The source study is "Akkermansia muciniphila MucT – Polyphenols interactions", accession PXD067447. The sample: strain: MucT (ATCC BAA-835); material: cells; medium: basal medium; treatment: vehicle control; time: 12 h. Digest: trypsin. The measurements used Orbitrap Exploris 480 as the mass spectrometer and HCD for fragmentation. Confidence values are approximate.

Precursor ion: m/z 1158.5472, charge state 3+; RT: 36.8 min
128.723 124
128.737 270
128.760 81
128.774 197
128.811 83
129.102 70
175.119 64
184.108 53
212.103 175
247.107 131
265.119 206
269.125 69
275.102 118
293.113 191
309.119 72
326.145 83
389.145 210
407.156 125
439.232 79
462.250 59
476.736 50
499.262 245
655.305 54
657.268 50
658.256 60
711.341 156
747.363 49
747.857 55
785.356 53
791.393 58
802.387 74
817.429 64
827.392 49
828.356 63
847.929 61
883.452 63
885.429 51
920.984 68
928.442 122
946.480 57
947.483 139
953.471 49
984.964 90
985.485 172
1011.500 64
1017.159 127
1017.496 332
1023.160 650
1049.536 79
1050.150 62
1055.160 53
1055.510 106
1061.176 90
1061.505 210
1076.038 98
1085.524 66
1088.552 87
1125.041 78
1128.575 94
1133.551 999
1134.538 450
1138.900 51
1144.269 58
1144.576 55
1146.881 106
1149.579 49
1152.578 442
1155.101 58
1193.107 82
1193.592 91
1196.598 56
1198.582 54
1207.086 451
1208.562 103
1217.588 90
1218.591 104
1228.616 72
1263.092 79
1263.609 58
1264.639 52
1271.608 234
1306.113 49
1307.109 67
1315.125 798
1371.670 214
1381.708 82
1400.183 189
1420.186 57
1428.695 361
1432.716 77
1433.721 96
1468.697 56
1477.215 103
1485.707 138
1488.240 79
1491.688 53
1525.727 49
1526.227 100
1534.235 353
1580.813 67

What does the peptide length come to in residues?
It has 29 residues.

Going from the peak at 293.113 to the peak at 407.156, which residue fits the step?
The observed gap, 114.043, agrees with the residue mass of asparagine (N), 114.043.

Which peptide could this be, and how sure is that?
EYNPNGGLSEFPAELSFQSYYKYSRQQRD, probability 0.99

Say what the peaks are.
476.74 → y7++
747.36 → y11++
928.44 → y14++
1133.55 → y18++
1207.09 → y19++
1271.61 → y20++
1315.13 → y21++
1371.67 → y22++
1400.18 → y23++
1428.70 → y24++
1485.71 → y25++
1534.24 → y26++
1023.16 → y26+++
1061.18 → y27+++
293.11 → b2
407.16 → b3
802.39 → y12-H2O++
1125.04 → y18-NH3++
1198.58 → y19-NH3++
1263.09 → y20-NH3++
1306.11 → y21-H2O++
1420.19 → y24-NH3++
1525.73 → y26-NH3++
275.10 → b2-H2O
389.15 → b3-H2O
657.27 → b6-H2O
658.26 → b6-NH3
828.36 → b8-NH3
265.12 → a2
184.11 → internal NP-CO
212.10 → internal NP
269.13 → internal PNG
326.15 → internal NPN
439.23 → internal PNGGL
1061.51 → y27+++ 13C
1526.23 → y26-NH3++ 13C